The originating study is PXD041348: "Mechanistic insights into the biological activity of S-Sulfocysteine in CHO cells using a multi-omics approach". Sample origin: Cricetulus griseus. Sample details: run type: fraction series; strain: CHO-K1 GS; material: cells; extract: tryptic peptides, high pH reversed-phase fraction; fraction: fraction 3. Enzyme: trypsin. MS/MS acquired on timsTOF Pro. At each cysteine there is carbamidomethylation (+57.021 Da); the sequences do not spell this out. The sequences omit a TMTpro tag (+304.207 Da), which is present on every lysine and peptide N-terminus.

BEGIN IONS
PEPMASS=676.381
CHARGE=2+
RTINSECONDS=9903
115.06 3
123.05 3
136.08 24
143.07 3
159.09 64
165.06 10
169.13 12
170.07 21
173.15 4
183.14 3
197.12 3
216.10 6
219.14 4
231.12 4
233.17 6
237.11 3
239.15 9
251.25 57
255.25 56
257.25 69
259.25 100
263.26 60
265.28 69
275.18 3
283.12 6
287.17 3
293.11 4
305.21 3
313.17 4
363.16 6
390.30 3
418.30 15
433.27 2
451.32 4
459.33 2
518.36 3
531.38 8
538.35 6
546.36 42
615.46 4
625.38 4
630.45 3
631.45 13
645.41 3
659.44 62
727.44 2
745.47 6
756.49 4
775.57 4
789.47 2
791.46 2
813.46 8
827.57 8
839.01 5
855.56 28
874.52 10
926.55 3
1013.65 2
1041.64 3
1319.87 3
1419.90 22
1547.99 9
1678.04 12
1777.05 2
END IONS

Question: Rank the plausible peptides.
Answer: LQLPVWEY - good, 95%

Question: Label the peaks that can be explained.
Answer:
Imm-W: 159.09
b3: 659.44
b2: 546.36
b5: 855.56
Imm-Y: 136.08
b1: 418.30
a3: 631.45
a5: 827.57
b4: 756.49
y2-H2O: 293.11
a1: 390.30
intact tag: 305.21
b6: 1041.64
a2: 518.36
a6: 1013.65

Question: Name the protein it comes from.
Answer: ATP-dependent RNA helicase DHX15 (Dhx15, A0A3L7INC4), residues 135 to 142 (other genes whose proteins hold it: 1).